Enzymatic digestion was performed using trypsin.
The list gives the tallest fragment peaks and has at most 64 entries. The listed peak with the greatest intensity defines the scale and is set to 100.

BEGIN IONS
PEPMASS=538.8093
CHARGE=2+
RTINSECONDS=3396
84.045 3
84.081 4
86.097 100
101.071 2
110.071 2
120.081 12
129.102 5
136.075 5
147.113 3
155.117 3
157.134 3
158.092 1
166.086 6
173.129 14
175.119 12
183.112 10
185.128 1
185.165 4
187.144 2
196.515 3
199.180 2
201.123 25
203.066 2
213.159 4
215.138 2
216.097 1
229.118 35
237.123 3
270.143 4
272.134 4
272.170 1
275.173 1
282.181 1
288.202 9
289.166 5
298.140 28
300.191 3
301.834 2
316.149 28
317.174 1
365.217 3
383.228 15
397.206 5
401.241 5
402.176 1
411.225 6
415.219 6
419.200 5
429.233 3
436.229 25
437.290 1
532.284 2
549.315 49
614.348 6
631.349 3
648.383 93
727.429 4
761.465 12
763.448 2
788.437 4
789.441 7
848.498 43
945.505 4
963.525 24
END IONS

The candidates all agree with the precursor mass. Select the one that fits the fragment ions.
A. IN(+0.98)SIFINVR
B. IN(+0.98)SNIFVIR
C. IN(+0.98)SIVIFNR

IN(+0.98)SIVIFNR, listed as C. Totals of matched b and y ions: 8 for A, 7 for B and 10 for C.

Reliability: 99%
Labelled peaks: 175.119 y1+ | 436.229 y3+ | 549.315 y4+ | 648.383 y5+ | 761.465 y6+ | 848.498 y7+ | 963.525 y8+ | 229.118 b2+ | 316.149 b3+ | 429.233 b4+ | 158.092 y1-NH3+ | 272.134 y2-NH3+ | 419.200 y3-NH3+ | 532.284 y4-NH3+ | 631.349 y5-NH3+ | 298.140 b3-H2O+ | 411.225 b4-H2O+ | 201.123 a2+ | 401.241 a4+ | 185.165 internal IV-CO | 203.066 internal N(+0.98)S | 213.159 internal IV | 282.181 internal SIV-H2O | 300.191 internal SIV | 415.219 internal N(+0.98)SIV | 86.097 L/I immonium | 120.081 F immonium